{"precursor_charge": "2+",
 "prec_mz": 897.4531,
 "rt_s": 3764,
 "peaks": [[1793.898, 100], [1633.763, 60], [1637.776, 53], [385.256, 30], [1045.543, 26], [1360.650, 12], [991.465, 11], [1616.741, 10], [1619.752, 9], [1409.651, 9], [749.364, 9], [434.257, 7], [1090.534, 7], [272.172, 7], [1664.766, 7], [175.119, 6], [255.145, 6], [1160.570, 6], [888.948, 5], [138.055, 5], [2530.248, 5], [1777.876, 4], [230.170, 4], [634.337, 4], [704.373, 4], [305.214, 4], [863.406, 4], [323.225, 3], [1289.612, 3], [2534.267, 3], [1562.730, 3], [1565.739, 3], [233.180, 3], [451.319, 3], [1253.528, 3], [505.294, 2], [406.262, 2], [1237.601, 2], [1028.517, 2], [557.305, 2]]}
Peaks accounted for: 175.119 -> y(1)+ +R, 272.172 -> y(2)+ +P, 385.256 -> y(3)+ +L, 557.305 -> y(5)+ +GD, 704.373 -> y(6)+ +F, 1045.543 -> y(9)+ +NQV, 1160.570 -> y(10)+ +D, 1289.612 -> y(11)+ +E, 1360.650 -> y(12)+ +A, 434.257 -> b(1)+ +[+304.2071]-E, 505.294 -> b(2)+ +A, 634.337 -> b(3)+ +E, 749.364 -> b(4)+ +D, 863.406 -> b(5)+ +N, 991.465 -> b(6)+ +Q, 1090.534 -> b(7)+ +V, 1237.601 -> b(8)+ +F, 1409.651 -> b(10)+ +GD, 255.145 -> y(2)-NH3+, 1028.517 -> y(9)-NH3+, 406.262 -> a(1)+, 888.948 -> precursor-NH3++, 1793.898 -> precursor+, 305.214 -> tag ion
Potential peptides:
  [+304.2071]-EAEDNQVFGDLPR, 99%
Modified residues: a TMTpro tag on the N-terminus | Elemental formula: C71[13C]7H121N19[15N]2O27 | Theoretical neutral mass: 1792.8916 Da | Share of listed intensity explained: 61% | Bonds covered: 11 of 12 | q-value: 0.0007 | Observed mass: 1792.892 Da

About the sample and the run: The sample was obtained from Rattus norvegicus. Sample conditions: material: hippocampus; time: aged (70 weeks old at start); tmt mix: ethanol gavage and water gavage rats; fraction: 8. The proteins underwent trypsin digestion. The instrument used was Q Exactive HF.